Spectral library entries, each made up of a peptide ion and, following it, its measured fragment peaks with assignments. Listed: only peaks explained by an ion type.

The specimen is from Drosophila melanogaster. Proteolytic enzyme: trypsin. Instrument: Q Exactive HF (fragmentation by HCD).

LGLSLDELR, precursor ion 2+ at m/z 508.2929
86.10(0.86) [L/I immonium]
171.11(0.13) [b2+]
201.12(0.47) [internal LS]
417.25(0.18) [y3+]
532.27(0.23) [y4+]
645.36(0.30) [y5+]
732.39(1.00) [y6+]
845.47(0.19) [y7+]
902.50(0.52) [y8+]
Match probability: 0.99